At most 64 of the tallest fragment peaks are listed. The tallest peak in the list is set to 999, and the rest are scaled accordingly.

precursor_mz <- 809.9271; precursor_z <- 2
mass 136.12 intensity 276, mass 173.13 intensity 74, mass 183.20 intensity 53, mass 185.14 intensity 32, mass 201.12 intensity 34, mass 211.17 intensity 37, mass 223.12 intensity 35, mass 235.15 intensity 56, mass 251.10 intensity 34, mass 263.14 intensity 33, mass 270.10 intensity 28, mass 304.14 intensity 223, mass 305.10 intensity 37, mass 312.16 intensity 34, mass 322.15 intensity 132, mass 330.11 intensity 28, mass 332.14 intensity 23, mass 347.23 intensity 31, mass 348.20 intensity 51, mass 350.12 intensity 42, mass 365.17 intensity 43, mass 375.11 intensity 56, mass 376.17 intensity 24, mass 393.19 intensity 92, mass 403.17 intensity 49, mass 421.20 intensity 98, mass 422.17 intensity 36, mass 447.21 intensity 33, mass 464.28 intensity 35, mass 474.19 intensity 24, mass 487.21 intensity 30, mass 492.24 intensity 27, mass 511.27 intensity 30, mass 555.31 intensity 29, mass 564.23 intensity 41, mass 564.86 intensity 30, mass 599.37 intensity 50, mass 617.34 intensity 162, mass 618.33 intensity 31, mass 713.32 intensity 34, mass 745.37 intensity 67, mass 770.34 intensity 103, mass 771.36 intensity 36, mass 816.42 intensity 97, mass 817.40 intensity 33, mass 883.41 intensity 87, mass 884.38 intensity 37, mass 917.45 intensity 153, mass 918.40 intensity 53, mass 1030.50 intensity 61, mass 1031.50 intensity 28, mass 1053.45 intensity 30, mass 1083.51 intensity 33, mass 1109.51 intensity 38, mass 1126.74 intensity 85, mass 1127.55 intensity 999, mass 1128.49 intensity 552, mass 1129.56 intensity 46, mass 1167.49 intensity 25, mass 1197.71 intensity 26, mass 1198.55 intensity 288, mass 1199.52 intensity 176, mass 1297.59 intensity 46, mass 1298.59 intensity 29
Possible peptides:
#1 ASYVAPLTAQPATYR(+10.01): confident
Formula: C67[13C]6H113N15[15N]4O22; Precursor error: +0.4 ppm; Protein match: RNA-binding protein 14 (RBM14, Q96PK6); Taxon: Homo sapiens; Precursor neutral mass: 1617.840 Da
Marked peaks:
mass 136.12 intensity 276 id immonium Y, mass 173.13 intensity 74 id unassigned, mass 183.20 intensity 53 id unassigned, mass 185.14 intensity 32 id y1, mass 201.12 intensity 34 id unassigned, mass 211.17 intensity 37 id unassigned, mass 223.12 intensity 35 id unassigned, mass 235.15 intensity 56 id unassigned, mass 251.10 intensity 34 id unassigned, mass 263.14 intensity 33 id unassigned, mass 270.10 intensity 28 id unassigned, mass 304.14 intensity 223 id b3-H2O, mass 305.10 intensity 37 id unassigned, mass 312.16 intensity 34 id unassigned, mass 322.15 intensity 132 id b3, mass 330.11 intensity 28 id y2-H2O, mass 332.14 intensity 23 id unassigned, mass 347.23 intensity 31 id unassigned, mass 348.20 intensity 51 id y2, mass 350.12 intensity 42 id unassigned, mass 365.17 intensity 43 id unassigned, mass 375.11 intensity 56 id unassigned, mass 376.17 intensity 24 id unassigned, mass 393.19 intensity 92 id a4, mass 403.17 intensity 49 id b4-H2O, mass 421.20 intensity 98 id b4, mass 422.17 intensity 36 id b4 isotope, mass 447.21 intensity 33 id unassigned, mass 464.28 intensity 35 id a5, mass 474.19 intensity 24 id b5-H2O, mass 487.21 intensity 30 id unassigned, mass 492.24 intensity 27 id b5, mass 511.27 intensity 30 id unassigned, mass 555.31 intensity 29 id unassigned, mass 564.23 intensity 41 id unassigned, mass 564.86 intensity 30 id unassigned, mass 599.37 intensity 50 id y5-H2O, mass 617.34 intensity 162 id y5, mass 618.33 intensity 31 id y5 isotope, mass 713.32 intensity 34 id unassigned, mass 745.37 intensity 67 id y6, mass 770.34 intensity 103 id unassigned, mass 771.36 intensity 36 id unassigned, mass 816.42 intensity 97 id y7, mass 817.40 intensity 33 id y7 isotope, mass 883.41 intensity 87 id unassigned, mass 884.38 intensity 37 id unassigned, mass 917.45 intensity 153 id y8, mass 918.40 intensity 53 id y8 isotope, mass 1030.50 intensity 61 id y9, mass 1031.50 intensity 28 id y9 isotope, mass 1053.45 intensity 30 id unassigned, mass 1083.51 intensity 33 id unassigned, mass 1109.51 intensity 38 id y10-H2O, mass 1126.74 intensity 85 id unassigned, mass 1127.55 intensity 999 id y10, mass 1128.49 intensity 552 id y10 isotope, mass 1129.56 intensity 46 id unassigned, mass 1167.49 intensity 25 id unassigned, mass 1197.71 intensity 26 id unassigned, mass 1198.55 intensity 288 id y11, mass 1199.52 intensity 176 id y11 isotope, mass 1297.59 intensity 46 id unassigned, mass 1298.59 intensity 29 id unassigned

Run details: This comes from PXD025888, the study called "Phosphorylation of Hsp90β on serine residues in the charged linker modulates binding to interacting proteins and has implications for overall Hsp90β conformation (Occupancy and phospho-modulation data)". The sample material stems from Homo sapiens. Spectra from Orbitrap Fusion. Fragment tolerance: 0.5 m/z.